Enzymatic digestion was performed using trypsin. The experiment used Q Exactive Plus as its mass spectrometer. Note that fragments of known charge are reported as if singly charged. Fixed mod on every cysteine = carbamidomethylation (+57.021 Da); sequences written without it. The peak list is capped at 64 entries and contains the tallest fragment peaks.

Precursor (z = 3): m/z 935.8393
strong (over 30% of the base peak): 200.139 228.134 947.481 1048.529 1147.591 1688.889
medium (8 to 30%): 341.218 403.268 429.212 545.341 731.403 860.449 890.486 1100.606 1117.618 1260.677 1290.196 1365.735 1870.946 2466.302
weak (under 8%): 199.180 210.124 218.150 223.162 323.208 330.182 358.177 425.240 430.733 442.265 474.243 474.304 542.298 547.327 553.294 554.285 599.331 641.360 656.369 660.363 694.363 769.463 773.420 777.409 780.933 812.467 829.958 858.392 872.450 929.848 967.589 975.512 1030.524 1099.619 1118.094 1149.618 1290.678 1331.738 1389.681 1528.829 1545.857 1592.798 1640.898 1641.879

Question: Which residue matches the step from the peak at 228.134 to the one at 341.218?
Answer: The peaks are 113.084 apart, matching leucine or isoleucine (L/I) with residue mass 113.084.

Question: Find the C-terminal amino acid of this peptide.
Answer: Residue: lysine (K).

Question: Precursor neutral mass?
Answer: It comes to 2804.496 Da, via (m/z − 1.00728) × 3.

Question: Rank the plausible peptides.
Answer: QVLTEYGVKVPPYALVTSEADAAGKAK (near certain, 99%)

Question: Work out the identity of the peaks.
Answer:
1048.529 → y11
1688.889 → y17
947.481 → y10
200.139 → a2
228.134 → b2
1147.591 → y12
1117.618 → b10
545.341 → y6
731.403 → y8
341.218 → b3
1260.677 → y13
429.212 → int. PPYA
1100.606 → b10-NH3
860.449 → y9
403.268 → y4
660.363 → y7
872.450 → b8-H2O
1640.898 → b15-H2O
210.124 → b2-H2O
425.240 → b4-NH3
474.304 → y5
1030.524 → y11-H2O
323.208 → b3-H2O
554.285 → b5-NH3
656.369 → b12++
542.298 → int. PPYAL
1641.879 → b15-NH3
553.294 → b5-H2O
1118.094 → y22++
442.265 → b4
599.331 → b11-NH3++
773.420 → b14++
474.243 → y10++
829.958 → b15++
218.150 → y2
358.177 → int. PPY
430.733 → y9++
1099.619 → b10-H2O

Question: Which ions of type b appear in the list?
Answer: b2, b3, b4, b10, b12, b14 and b15.

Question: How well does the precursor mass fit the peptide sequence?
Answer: Theoretical m/z 935.8393; mass error 0.0 ppm.